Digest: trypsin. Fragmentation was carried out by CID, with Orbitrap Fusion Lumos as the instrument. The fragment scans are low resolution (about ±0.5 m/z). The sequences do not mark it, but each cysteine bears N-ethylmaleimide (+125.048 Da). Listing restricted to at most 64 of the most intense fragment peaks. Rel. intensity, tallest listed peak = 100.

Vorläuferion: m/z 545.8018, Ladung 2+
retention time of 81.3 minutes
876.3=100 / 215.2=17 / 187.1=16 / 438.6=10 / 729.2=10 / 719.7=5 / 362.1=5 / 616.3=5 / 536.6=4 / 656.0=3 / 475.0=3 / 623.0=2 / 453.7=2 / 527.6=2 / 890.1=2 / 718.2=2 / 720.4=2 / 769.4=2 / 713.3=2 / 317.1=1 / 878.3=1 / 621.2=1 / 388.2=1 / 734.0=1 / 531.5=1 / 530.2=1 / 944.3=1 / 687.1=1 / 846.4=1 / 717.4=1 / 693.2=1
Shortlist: {"TIFICGLAK": "99%"}
PTMs: only the fixed ones; Molecular formula: C51H83N11O13S; Theoretical neutral mass: 1089.5893 Da; Observed mass: 1089.589 Da; Residues the ladder does not order: T1-I2, C5-K9
Marked peaks:
mz,ion
616.3,y5
729.2,y6
876.3,y7
438.6,y7²⁺
215.2,b2
362.1,b3
475.0,b4
187.1,a2
536.6,p-H2O²⁺